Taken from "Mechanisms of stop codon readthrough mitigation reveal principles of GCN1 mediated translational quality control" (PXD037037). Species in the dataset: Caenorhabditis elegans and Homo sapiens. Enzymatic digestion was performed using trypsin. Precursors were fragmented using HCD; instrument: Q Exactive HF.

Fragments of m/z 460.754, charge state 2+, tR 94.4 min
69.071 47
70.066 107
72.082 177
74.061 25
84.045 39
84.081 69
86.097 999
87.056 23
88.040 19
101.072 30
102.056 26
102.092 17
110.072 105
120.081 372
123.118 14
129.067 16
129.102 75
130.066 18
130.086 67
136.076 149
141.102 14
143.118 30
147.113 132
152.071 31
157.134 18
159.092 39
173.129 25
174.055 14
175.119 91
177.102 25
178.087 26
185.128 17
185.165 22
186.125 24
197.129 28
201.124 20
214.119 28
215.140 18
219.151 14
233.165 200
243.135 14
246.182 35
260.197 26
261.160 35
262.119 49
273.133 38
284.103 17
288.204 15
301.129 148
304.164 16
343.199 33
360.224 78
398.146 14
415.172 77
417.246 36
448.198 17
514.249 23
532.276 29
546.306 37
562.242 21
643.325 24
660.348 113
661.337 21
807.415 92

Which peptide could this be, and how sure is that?
1. IFNWNVK, 0.99

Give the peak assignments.
72.082 (Imm-V); 84.081 (Imm-K-NH3); 86.097 (Imm-L/I); 87.056 (Imm-N); 120.081 (Imm-F); 129.102 (y1-H2O); 130.086 (y1-NH3); 147.113 (y1); 159.092 (Imm-W); 186.125 (int(NV-CO)); 214.119 (int(NV)); 233.165 (a2); 246.182 (y2); 261.160 (b2); 262.119 (int(FN)); 273.133 (int(NW-CO)); 301.129 (int(NW)); 343.199 (y3-NH3); 360.224 (y3); 415.172 (int(NWN)); 448.198 (int(FNW)); 546.306 (y4); 562.242 (int(FNWN)); 643.325 (y5-NH3); 660.348 (y5); 807.415 (y6)

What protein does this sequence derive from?
Signal peptidase complex subunit 3 (spcs-3, P34525, Caenorhabditis elegans), residues 77 to 83.